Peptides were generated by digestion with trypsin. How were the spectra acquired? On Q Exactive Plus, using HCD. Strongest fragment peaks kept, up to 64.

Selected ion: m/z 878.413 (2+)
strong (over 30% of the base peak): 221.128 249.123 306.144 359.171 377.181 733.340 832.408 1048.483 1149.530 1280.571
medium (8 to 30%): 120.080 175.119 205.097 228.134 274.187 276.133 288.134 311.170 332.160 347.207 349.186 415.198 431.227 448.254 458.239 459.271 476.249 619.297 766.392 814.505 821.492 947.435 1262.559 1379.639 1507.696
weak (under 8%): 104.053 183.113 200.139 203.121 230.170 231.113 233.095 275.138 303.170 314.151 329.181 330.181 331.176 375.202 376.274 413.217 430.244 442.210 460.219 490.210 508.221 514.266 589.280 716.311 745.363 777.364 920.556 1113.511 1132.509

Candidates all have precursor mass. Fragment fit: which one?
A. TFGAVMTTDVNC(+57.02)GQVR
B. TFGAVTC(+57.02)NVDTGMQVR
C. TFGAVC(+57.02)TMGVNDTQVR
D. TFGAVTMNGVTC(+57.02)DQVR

TFGAVMTTDVNC(+57.02)GQVR, candidate A. Matched b and y ions per candidate: 16 for A, 9 for B, 9 for C and 10 for D.

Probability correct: 0.99
Peaks accounted for: 104.053 [M immonium]; 120.080 [F immonium]; 175.119 [y1]; 200.139 [int(QV-CO)]; 205.097 [int(FG)]; 221.128 [a2]; 228.134 [int(QV)]; 231.113 [b2-H2O]; 233.095 [int(MT)]; 249.123 [b2]; 274.187 [y2]; 276.133 [int(FGA)]; 288.134 [b3-H2O]; 306.144 [b3]; 349.186 [a4]; 359.171 [b4-H2O]; 375.202 [int(FGAV)]; 377.181 [b4]; 448.254 [a5]; 458.239 [b5-H2O]; 459.271 [y4]; 476.249 [b5]; 589.280 [b6-H2O]; 619.297 [y5]; 716.311 [y6-NH3]; 733.340 [y6]; 832.408 [y7]; 947.435 [y8]; 1048.483 [y9]; 1132.509 [y10-NH3]; 1149.530 [y10]; 1262.559 [y11-H2O]; 1280.571 [y11]; 1379.639 [y12]; 1507.696 [y14]